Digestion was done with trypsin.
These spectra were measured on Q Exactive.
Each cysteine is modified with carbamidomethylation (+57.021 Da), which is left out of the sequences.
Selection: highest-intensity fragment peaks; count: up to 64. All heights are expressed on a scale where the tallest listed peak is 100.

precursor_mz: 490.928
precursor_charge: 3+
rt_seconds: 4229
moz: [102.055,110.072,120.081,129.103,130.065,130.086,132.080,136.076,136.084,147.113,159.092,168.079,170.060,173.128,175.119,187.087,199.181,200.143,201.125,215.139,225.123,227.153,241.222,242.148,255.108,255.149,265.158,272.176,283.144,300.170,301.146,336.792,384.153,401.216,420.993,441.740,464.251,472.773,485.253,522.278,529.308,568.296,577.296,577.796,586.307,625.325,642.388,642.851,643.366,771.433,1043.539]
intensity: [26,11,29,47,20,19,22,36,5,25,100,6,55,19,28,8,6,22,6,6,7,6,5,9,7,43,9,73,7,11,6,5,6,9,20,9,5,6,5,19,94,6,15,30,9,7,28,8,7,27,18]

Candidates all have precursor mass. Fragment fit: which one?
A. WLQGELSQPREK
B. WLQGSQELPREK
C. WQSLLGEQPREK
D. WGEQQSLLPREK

B fits best.

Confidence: 99%
Assignments:
| m/z | ion |
|---|---|
| 102.06 | imm E |
| 129.10 | y(1)-H2O+ |
| 130.09 | y(1)-NH3+ |
| 147.11 | y(1)+ |
| 159.09 | imm W |
| 242.15 | int. LQ |
| 265.16 | y(4)++ |
| 272.18 | a(2)+ |
| 300.17 | b(2)+ |
| 441.74 | y(7)-NH3++ |
| 485.25 | b(4)+ |
| 522.28 | y(9)++ |
| 529.31 | y(4)+ |
| 577.30 | y(10)-H2O++ |
| 577.80 | y(10)-NH3++ |
| 586.31 | y(10)++ |
| 642.39 | y(5)+ |
| 642.85 | y(11)++ |
| 771.43 | y(6)+ |
| 1043.54 | y(9)+ |